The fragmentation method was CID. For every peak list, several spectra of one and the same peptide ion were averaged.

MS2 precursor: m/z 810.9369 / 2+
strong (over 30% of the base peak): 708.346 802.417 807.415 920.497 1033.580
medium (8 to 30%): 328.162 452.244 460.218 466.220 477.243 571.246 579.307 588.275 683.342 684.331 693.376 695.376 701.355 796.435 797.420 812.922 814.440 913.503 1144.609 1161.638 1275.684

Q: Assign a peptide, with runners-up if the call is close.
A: MTLNQLLVELDGFK
Probability correct: 99%

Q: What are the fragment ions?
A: 328.162: b(3)-H2O, 452.244: y(8)-NH3++, 460.218: b(4), 466.220: y(4), 571.246: b(5)-NH3, 579.307: y(5), 588.275: b(5), 683.342: b(6)-H2O, 684.331: b(6)-NH3, 701.355: b(6), 708.346: y(6), 796.435: b(7)-H2O, 797.420: b(7)-NH3, 802.417: p-NH3++, 807.415: y(7), 814.440: b(7), 913.503: b(8), 920.497: y(8), 1033.580: y(9), 1144.609: y(10)-NH3, 1161.638: y(10), 1275.684: y(11)

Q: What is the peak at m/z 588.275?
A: m/z 588.275 is b(5): the first 5 residues (MTLNQ), charge 1+.

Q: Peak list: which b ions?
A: b4, b5, b6, b7 and b8.

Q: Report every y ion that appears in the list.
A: y4, y5, y6, y7, y8, y9, y10 and y11.